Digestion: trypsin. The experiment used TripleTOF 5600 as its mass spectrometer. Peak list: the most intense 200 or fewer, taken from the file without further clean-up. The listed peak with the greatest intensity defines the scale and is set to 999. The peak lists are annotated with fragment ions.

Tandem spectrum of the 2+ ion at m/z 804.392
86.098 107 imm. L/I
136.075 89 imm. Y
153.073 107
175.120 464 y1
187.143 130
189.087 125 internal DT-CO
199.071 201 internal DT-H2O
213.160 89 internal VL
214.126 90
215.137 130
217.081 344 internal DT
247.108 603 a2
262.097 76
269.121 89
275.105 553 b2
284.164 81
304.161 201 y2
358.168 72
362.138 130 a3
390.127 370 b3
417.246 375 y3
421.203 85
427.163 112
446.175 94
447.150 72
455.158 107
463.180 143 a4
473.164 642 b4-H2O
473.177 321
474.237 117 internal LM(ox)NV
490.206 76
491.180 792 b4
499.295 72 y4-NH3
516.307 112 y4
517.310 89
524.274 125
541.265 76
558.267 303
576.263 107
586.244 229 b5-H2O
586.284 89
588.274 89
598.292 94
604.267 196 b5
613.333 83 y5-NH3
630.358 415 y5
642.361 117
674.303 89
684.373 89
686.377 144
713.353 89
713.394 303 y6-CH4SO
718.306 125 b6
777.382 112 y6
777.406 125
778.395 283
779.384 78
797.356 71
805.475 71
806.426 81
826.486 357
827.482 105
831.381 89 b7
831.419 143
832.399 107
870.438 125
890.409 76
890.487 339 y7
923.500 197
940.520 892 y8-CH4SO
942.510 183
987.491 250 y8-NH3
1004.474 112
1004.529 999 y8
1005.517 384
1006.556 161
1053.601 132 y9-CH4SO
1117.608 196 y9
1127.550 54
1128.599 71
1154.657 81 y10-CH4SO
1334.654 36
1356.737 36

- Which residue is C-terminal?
  Arginine, written R.

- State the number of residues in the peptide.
  It contains 13 residues.

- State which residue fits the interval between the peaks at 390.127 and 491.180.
  Taking the difference yields 101.053, in agreement with threonine (T), residue mass 101.048.

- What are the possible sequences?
  (pyro)-QYDTINLM(ox)NVLER (99%)

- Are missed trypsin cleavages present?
  No, none.

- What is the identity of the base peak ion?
  The signal at m/z 1004.529 is annotated y8: the last 8 residues (NLMNVLER), charge 1+.

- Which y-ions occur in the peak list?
  y1, y2, y3, y4, y5, y6, y7, y8 and y9.

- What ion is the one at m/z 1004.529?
  Peak at m/z 1004.529, assigned y8: the last 8 residues (NLMNVLER), charge 1+.